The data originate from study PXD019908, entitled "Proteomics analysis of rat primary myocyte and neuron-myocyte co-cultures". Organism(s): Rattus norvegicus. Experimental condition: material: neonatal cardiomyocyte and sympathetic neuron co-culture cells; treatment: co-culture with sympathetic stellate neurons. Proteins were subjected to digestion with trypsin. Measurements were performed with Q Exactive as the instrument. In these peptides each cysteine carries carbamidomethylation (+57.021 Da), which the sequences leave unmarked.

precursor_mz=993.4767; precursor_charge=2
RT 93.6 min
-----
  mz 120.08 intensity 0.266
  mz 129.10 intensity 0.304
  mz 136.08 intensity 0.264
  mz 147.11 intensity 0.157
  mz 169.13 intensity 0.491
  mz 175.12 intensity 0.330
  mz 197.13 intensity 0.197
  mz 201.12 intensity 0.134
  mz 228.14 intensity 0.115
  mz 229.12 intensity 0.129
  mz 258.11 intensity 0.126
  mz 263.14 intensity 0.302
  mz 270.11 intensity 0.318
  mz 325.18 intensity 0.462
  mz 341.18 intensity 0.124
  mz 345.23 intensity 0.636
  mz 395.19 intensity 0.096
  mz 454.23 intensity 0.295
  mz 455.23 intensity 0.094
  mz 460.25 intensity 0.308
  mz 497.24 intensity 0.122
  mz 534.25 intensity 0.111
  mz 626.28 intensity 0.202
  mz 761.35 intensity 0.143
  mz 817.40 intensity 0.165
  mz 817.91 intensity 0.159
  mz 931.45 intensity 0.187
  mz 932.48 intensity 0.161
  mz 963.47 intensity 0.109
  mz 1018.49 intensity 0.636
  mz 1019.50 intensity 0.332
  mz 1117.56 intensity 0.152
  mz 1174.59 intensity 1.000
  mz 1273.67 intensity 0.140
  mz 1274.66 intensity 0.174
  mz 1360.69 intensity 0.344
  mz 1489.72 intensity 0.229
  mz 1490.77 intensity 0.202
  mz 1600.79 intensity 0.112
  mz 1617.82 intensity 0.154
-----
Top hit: GDPVQESVGVSGLWDDGLR - confident
Modified residues: none | Elemental formula: C85H132N24O31 | Calculated monoisotopic mass: 1984.9490 Da | Intensity explained: 64% | Bonds covered: 12 of 18 | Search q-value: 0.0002 | From protein: Nestin (Nes, P21263) | Species: Rattus norvegicus | Order taken from the database: G1-P3, V4-Q5, G12-L13, W14-D15, G17-L18
Explained peaks:
1174.59	y11
1018.49	y9
345.23	y3
169.13	internal PV-CO
325.18	internal PVQ
1360.69	y13
175.12	y1
270.11	b3
460.25	y4
454.23	internal PVQE
1489.72	y14
626.28	b6
197.13	internal PV
931.45	y8
1117.56	y10
761.35	y6
1273.67	y12
258.11	internal QE
497.24	b5
228.14	internal VQ